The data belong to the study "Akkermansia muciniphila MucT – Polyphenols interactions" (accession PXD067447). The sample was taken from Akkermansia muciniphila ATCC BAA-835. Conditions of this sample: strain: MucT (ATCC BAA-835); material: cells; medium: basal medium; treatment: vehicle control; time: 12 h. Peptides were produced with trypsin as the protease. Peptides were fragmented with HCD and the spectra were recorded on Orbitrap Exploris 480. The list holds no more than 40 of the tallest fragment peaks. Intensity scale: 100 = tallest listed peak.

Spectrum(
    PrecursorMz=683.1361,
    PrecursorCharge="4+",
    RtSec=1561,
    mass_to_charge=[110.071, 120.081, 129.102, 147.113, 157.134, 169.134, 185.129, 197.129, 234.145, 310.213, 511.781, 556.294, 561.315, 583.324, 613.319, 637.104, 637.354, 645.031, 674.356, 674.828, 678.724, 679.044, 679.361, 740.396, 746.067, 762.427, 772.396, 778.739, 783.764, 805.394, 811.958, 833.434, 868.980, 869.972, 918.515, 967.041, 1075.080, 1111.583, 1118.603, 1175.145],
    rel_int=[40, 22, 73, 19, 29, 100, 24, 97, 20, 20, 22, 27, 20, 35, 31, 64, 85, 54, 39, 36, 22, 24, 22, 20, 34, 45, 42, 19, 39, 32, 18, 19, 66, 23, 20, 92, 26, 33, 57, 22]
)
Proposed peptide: IAPVISDTPVNVSFKVTKDGKEAVSK - 99%
Elemental formula: C122H205N31O39
Calculated mass: 2728.5011 Da
Precursor error: +5.2 ppm
Explained intensity: 70%
Bond coverage: 12 of 25
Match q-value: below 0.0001
Protein match: Beta-hexosaminidase Amuc_2136 (Amuc_2136, B2UPR7)
Location: 68-93
Species: Akkermansia muciniphila
Stretches of unproven order: I1-A2, P3-V4, D7-T8, S13-K18, D19-V24
Matched peaks: int PV-CO 169.134 | int PV 197.129 | y18^2 967.041 | y24^4+i 637.354 | y1-H2O 129.102 | y16^2 868.980 | y24^4 637.104 | y21^2 1118.603 | y18^3 645.031 | y14^2 762.427 | y22^3 783.764 | y21^3 746.067 | int PVISDT 613.319 | a2 157.134 | y20^2 1075.080 | b2 185.129 | imm F 120.081 | y22^2 1175.145 | y17^2 918.515 | y2 234.145 | int PVI 310.213 | y1 147.113 | y8 833.434 | y15^2 811.958